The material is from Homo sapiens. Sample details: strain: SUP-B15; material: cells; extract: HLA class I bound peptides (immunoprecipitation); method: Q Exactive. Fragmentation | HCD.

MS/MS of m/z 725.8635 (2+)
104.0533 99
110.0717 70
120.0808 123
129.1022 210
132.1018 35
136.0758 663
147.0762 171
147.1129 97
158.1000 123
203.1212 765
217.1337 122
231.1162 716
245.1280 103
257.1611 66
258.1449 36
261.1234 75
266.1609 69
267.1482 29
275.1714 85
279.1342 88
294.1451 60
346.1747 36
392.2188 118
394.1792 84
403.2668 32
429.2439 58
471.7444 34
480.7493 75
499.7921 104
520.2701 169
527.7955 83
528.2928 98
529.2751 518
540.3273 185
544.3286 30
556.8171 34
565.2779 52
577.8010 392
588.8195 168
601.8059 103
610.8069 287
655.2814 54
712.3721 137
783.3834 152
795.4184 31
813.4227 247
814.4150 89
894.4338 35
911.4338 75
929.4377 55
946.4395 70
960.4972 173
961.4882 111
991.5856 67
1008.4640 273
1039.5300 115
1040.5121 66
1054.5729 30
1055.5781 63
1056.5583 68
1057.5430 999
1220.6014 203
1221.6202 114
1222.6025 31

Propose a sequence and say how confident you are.
MVYPFTGDHKQK (secure, 99%)

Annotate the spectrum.
y9: 1057.54
a2: 203.12
b2: 231.12
Imm-Y: 136.08
y9²⁺: 529.28
y10²⁺: 610.81
y7: 813.42
y1-H2O: 129.10
y10: 1220.60
y4: 540.33
y8: 960.50
y9-H2O²⁺: 520.27
y6: 712.37
Imm-F: 120.08
internal PF-CO: 217.13
y9-H2O: 1039.53
y10-H2O²⁺: 601.81
internal PF: 245.13
Imm-M: 104.05
y1: 147.11
y2: 275.17
b3: 394.18
internal YP: 261.12
y8²⁺: 480.75
Imm-H: 110.07
internal HK: 266.16
y9-NH3: 1040.51
y2-H2O: 257.16
internal PFTGDH: 655.28
y2-NH3: 258.14
internal PFT: 346.17
y8-H2O²⁺: 471.74
y3: 403.27
y7-H2O: 795.42